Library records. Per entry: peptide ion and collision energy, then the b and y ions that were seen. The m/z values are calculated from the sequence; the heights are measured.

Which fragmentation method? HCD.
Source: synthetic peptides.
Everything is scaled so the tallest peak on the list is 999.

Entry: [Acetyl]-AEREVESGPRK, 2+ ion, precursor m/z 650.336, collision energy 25
147.113 50 y1
243.098 30 b2
399.199 210 b3
400.267 50 y3
457.288 90 y4
528.241 110 b4
529.291 599 y9++
544.320 879 y5
577.283 999 b10++
627.310 90 b5
673.363 140 y6
756.352 769 b6
772.431 190 y7
843.384 70 b7
900.406 140 b8
901.474 180 y8

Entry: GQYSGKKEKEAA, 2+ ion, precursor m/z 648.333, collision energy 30
161.092 70 y2
186.087 789 b2
349.151 120 b3
418.230 120 y4
436.183 100 b4
474.261 150 y9++
503.769 340 b9++
555.793 749 y10++
568.291 470 b10++
603.809 999 b11++
675.367 170 y6
860.484 190 y8
878.437 150 b8
947.516 430 y9
1006.532 140 b9
1110.579 370 y10

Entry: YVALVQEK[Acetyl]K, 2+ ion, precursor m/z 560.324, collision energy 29
147.113 90 y1
263.139 410 b2
317.218 120 y2
334.176 240 b3
337.198 20 y5++
429.258 20 y7++
446.261 80 y3
447.260 70 b4
574.320 160 y4
673.388 340 y5
674.387 50 b6
786.472 220 y6
857.509 999 y7
956.578 70 y8

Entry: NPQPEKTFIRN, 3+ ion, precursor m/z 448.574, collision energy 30
212.103 50 b2
275.161 40 y4++
289.162 80 y2
325.685 30 y5++
340.162 70 b3
389.732 60 y6++
402.246 270 y3
437.214 90 b4
454.253 120 y7++
502.780 999 y8++
549.314 330 y4
615.336 50 y10++
650.362 240 y5
778.457 100 y6
907.500 60 y7
1004.552 80 y8

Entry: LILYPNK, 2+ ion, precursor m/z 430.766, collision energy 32
147.113 50 y1
227.175 200 b2
261.156 100 y2
340.259 20 b3
358.208 999 y3
521.272 200 y4
634.356 220 y5
747.440 60 y6

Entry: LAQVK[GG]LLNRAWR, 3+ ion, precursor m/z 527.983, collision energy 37
175.119 220 y1
185.128 140 b2
313.187 90 b3
351.693 30 y5++
361.198 60 y2
408.235 100 y6++
432.235 70 y3
464.777 210 y7++
585.846 519 y8++
635.381 779 y9++
654.393 20 b5
699.410 879 y10++
702.379 20 y5
734.928 999 y11++
815.464 20 y6
928.548 30 y7

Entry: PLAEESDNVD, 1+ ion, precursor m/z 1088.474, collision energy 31
211.144 659 b2
282.181 799 b3
411.224 999 b4
540.266 749 b5
627.298 290 b6
742.325 829 b7
856.368 629 b8
878.337 60 y8
955.437 559 b9

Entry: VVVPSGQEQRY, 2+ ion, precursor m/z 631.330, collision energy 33
199.144 999 b2
298.213 70 b3
338.182 20 y2
466.241 90 y3
482.728 809 y8++
532.262 110 y9++
595.283 40 y4
723.342 20 y5
780.363 120 y6
867.396 220 y7
964.448 789 y8
1063.517 110 y9

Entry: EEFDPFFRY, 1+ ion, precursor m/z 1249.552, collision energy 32
338.182 10 y2
729.372 999 y5
991.467 30 y7
1068.479 20 b8
1120.510 10 y8

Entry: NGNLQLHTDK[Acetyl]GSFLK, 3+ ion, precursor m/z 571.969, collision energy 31
147.113 450 y1
172.072 430 b2
260.197 260 y2
286.115 190 b3
407.265 70 y3
494.297 60 y4
537.783 779 y9++
551.319 260 y5
594.325 749 y10++
640.341 80 b6
658.354 460 y11++
714.896 999 y12++
721.424 400 y6
771.917 430 y13++
800.428 789 y14++
836.451 380 y7
937.499 709 y8
1074.558 629 y9
1187.642 220 y10
1315.700 50 y11

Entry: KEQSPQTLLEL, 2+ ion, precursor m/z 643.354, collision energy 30
132.102 236 y1
258.145 36 b2
261.145 218 y2
349.677 54 b6++
374.229 145 y3
386.203 109 b3
400.201 327 b7++
456.743 182 b8++
473.235 182 b4
513.285 91 b9++
577.806 73 b10++
698.347 182 b6
799.394 509 b7
813.472 73 y7
912.479 999 b8
1025.563 690 b9
1154.605 200 b10